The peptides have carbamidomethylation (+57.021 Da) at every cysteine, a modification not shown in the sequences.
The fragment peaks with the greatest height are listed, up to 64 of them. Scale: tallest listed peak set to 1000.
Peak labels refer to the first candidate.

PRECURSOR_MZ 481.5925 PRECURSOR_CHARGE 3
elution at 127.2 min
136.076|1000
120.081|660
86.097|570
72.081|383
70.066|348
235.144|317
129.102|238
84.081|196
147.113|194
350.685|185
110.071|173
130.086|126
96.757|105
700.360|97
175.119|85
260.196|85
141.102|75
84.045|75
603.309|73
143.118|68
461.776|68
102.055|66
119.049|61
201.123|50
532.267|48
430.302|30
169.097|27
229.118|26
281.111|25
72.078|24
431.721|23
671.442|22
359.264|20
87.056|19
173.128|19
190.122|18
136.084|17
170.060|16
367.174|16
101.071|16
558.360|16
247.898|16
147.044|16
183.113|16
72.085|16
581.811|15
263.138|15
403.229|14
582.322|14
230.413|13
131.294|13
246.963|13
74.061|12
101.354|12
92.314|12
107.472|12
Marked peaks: 72.08 V immonium; 74.06 y1²⁺; 84.05 E-H2O immonium; 84.08 K-NH3 immonium; 86.10 L/I immonium; 87.06 N immonium; 101.07 Q immonium; 102.06 E immonium; 110.07 H immonium; 129.10 y1-H2O; 130.09 y1-NH3; 136.08 Y immonium; 147.11 y1; 201.12 VE-CO internal; 229.12 VE internal; 235.14 a2; 260.20 y2; 263.14 b2; 359.26 y3; 430.30 y4; 461.78 y8²⁺; 558.36 y5; 581.81 y10-H2O²⁺; 671.44 y6
Proposed sequence: YVEEHNLQAVLK
P(correct): 99%
Also possible: nothing close
Mods: none
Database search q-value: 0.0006
Order taken from the database: Y1-V2, H5-N6

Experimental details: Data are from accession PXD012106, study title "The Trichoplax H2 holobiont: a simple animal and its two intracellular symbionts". The sample material stems from Trichoplax sp. H2. Metaproteomics of whole Trichoplax H2 animals hosting two intracellular bacterial symbionts. Pooled samples of 10 or 30 individuals were analysed to characterise symbiont physiology. No experimental contrast between conditions is designed. Sample conditions: material: whole animals. The peptides come from proteins digested with trypsin. Mass spectrometer Q Exactive, fragmentation HCD.